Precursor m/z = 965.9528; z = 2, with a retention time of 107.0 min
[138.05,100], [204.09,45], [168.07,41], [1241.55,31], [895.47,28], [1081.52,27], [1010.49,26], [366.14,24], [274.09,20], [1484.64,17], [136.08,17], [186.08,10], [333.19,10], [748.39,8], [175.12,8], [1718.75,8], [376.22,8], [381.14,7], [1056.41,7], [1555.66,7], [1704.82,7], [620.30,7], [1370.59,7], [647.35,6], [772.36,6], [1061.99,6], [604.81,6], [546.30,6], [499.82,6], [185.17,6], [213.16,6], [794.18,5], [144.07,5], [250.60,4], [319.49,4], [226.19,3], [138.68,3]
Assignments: 175.12 = y1 | 333.19 = y3 | 546.30 = y5 | 647.35 = y6 | 748.39 = y7 | 895.47 = y8 | 1010.49 = y9 | 1081.52 = y10 | 1241.55 = y11 | 1370.59 = y12 | 1484.64 = y13 | 1555.66 = y14 | 1718.75 = y15 | 213.16 = b2 | 376.22 = b3 | 185.17 = a2 | 136.08 = Imm-Y
Suggested sequence: LVYANEC[Carbamidomethyl]AN[Deamidated]FTTNVSAR
Est. probability: 0.99
PTMs: carbamidomethylation on C7 and deamidation on N9
Theoretical neutral mass: 1929.8891 Da
Mass error: +1.0 ppm
Matched intensity: 41%
Backbone bonds with an ion: 13 of 16
Protein: Ankyrin-1 (ANK1, P16157)
Protein positions: 1194-1210
Organism: Homo sapiens
Measured neutral mass: 1929.891 Da

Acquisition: The biological material was derived from Homo sapiens. Conditions of this sample: material: omental adipose tissue; method: label-free, Q Exactive. Protease used: trypsin. Spectra were acquired by HCD fragmentation.